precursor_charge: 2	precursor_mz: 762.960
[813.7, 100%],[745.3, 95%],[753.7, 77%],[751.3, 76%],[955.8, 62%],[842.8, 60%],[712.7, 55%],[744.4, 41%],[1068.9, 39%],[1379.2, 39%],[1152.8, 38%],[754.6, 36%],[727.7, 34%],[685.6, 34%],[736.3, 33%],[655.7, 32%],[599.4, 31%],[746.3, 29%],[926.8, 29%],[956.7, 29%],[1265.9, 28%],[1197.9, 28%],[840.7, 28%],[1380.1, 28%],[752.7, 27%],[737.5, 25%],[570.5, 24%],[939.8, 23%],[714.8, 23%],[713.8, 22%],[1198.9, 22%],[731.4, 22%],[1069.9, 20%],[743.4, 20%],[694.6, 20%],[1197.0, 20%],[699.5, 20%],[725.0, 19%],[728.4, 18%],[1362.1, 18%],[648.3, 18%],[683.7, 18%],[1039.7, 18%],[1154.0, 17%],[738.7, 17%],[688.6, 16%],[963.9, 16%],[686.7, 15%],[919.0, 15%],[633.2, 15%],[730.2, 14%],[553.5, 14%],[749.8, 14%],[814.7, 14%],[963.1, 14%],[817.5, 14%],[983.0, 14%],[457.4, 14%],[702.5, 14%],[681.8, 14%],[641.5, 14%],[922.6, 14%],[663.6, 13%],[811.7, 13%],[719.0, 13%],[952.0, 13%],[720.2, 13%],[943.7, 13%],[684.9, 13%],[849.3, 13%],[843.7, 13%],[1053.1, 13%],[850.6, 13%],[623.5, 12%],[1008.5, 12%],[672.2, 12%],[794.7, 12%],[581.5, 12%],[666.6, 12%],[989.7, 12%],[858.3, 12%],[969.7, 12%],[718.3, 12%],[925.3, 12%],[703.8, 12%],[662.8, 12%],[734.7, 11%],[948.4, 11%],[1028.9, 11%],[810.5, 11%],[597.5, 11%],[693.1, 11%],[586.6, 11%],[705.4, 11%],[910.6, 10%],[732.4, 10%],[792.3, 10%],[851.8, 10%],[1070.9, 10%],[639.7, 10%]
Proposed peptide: TNIQILQQNVLLK (near certain, 99%)
Modifications: none; Molecular formula: C68H121N19O20; Backbone bonds with an ion: 10 of 12; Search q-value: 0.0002; Observed mass: 1523.905 Da
Peak assignments: 586.6 = y5+, 714.8 = y6+, 842.8 = y7+, 955.8 = y8+, 1068.9 = y9+, 1197.0 = y10+, 599.4 = y10++, 655.7 = y11++, 712.7 = y12++, 457.4 = b4+, 570.5 = b5+, 683.7 = b6+, 811.7 = b7+, 939.8 = b8+, 1152.8 = b10+, 1265.9 = b11+, 553.5 = b5-NH3+, 666.6 = b6-NH3+, 794.7 = b7-NH3+, 843.7 = y7+ isotope, 956.7 = y8+ isotope, 1069.9 = y9+ isotope

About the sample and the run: The sample was obtained from Selaginella moellendorffii. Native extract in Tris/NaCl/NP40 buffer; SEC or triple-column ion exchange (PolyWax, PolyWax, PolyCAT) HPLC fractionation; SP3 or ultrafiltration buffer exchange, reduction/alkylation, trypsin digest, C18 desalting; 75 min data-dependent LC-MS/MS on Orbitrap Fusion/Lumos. Experimental condition: run type: fraction series; material: green tissue; extract: native protein extract, size exclusion chromatography; fraction: SEC fraction 05. The digestion used trypsin. Data were collected on Orbitrap Fusion Lumos. Low-resolution MS/MS; allow 0.5 m/z on fragment masses.